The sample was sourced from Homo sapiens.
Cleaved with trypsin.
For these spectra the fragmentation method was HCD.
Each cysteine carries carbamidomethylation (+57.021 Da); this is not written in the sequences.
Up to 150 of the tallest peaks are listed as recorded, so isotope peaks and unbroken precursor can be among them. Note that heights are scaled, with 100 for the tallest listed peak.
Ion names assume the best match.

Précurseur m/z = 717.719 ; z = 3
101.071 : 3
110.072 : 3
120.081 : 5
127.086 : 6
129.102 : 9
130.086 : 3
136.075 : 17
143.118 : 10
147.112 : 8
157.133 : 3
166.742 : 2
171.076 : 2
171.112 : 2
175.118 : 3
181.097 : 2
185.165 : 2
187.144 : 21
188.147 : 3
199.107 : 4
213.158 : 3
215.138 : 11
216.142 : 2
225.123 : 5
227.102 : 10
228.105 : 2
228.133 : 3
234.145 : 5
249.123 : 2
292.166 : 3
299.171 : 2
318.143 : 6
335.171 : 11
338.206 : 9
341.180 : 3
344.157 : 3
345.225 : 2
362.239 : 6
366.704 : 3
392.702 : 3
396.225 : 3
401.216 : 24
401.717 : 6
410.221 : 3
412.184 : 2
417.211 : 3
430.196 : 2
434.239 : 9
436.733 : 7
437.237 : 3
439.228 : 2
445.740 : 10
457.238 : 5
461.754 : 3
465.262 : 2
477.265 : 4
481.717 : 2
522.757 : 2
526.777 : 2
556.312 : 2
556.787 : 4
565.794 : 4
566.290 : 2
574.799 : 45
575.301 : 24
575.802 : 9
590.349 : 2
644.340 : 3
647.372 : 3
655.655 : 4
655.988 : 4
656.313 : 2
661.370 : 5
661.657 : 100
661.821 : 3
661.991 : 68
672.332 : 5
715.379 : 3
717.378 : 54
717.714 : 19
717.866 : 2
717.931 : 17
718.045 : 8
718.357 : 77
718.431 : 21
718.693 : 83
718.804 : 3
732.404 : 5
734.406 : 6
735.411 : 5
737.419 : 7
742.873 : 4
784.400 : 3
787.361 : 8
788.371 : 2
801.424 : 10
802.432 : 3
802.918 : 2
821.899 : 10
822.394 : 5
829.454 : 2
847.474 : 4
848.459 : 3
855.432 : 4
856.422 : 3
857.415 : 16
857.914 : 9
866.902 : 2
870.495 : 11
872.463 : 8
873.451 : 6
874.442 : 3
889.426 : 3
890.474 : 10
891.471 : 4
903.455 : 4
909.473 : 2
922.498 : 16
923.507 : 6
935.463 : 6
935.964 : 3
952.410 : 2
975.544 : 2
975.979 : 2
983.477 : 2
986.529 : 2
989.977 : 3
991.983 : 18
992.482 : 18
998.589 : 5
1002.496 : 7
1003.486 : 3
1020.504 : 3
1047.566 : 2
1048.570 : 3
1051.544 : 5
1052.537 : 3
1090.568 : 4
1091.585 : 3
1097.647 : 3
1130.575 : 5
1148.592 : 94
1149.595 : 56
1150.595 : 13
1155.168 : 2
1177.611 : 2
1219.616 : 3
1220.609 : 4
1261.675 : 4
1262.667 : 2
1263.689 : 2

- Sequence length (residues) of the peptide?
  Peptide length = 19 residues.

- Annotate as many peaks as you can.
  y10 1148.592; y10 13C 1149.595; y10^2 574.799; y10^2 13C 575.301; b7-H2O^2 401.216; precursor^3 717.714; immonium Y 136.075; y8 922.498; y10 13C2 1150.595; b2 335.171; b8 890.474; b7-H2O 801.424; b8^2 445.740; PE internal 227.102; b3 434.239; y10^2 13C2 575.802; y1-H2O 129.102; precursor^3 13C 718.045; y1 147.112; b8-H2O 872.463; y6 737.419; b8-H2O^2 436.733; b2-NH3 318.143; y8 13C 923.507; y3 362.239; b8-NH3 873.451; b7-H2O^2 13C 401.717; y10-H2O 1130.575; immonium F 120.081; PEGQFI internal 672.332; y9 1051.544; b6 732.404; b5 661.370; y11 1261.675; PE-CO internal 199.107; y7-H2O 847.474; y4 477.265; b8 13C 891.471; y10-H2O^2 565.794; b7^2 410.221; immonium Q 101.071; b8-H2O^2 13C 437.237; b3-NH3 417.211; LN internal 228.133; y1-NH3 130.086; b6-NH3 715.379; b5-NH3 644.340; VL internal 213.158; y8^2 461.754; b7-H2O 13C 802.432; NASA internal 344.157; b6^2 366.704; y5 590.349; PEGQ internal 412.184; b9-NH3 986.529; LNA internal 299.171; PE internal 13C 228.105; y15^2 802.918; VL-CO internal 185.165

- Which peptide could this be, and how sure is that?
  (carb)-YKVLNASAIPEGQFIDSKK, 99%

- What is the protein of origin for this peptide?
  Myosin-2 (MYH2, Q9UKX2), residues 728 to 746; number of other genes with the same peptide: 3.

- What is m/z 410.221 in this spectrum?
  m/z 410.221 is b7^2: the first 7 residues (YKVLNAS), charge 2+.